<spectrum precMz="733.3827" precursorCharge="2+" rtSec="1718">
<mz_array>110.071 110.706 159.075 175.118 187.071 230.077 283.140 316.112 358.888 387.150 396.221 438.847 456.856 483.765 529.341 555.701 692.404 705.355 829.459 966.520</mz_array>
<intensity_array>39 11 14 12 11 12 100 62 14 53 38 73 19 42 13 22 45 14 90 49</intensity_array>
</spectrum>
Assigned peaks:
  829.459 y6
  316.112 b3
  387.150 b4
  966.520 y7
  692.404 y5
  483.765 y7++
  110.071 immonium H
  159.075 a2
  529.341 y4
  175.118 y1
  187.071 b2
Top candidate: DAEAIHHYLLQR - 99%
Elemental formula: C65H100N20O19
Monoisotopic mass: 1464.7474 Da
Matched intensity: 59%
Measured neutral mass: 1464.751 Da
Residues the ladder does not order: D1-A2, L9-Q11

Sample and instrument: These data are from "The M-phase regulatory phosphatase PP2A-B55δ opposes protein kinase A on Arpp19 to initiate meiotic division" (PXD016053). Origin (species): Xenopus laevis. Proteins were digested with trypsin. Source instrument: Q Exactive Plus.